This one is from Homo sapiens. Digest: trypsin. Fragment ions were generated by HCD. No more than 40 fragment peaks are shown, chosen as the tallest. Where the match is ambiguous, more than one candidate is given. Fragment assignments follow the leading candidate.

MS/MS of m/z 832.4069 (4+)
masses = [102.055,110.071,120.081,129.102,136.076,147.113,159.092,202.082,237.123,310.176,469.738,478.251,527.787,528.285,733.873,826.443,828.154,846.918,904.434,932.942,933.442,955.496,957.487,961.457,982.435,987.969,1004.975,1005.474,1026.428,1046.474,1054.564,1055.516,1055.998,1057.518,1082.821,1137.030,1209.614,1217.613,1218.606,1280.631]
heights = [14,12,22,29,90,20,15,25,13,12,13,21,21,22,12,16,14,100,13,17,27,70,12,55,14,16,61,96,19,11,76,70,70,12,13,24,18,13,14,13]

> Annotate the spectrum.
147.113 y1
310.176 y2
1209.614 y10
1280.631 y11
733.873 y13^2
846.918 y15^2
904.434 y16^2
932.942 y17^2
961.457 y18^2
1004.975 y19^2
1137.030 y21^2
202.082 b2
826.443 b7
955.496 b8
478.251 b8^2
1054.564 b9
527.787 b9^2
1217.613 b10
129.102 y1-H2O
1046.474 y20-H2O^2
469.738 b8-NH3^2
828.154 precursor-NH3^4
102.055 Imm-E
110.071 Imm-H
136.076 Imm-Y
528.285 b9^2 iso1
933.442 y17^2 iso1
1005.474 y19^2 iso1
1218.606 b10 iso1

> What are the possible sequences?
SNINRQLEVYTSGGDPESVAGEYGRHSLYK - firm, 99%

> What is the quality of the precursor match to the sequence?
Compared with the calculated m/z (832.4064), the error amounts to +0.6 ppm.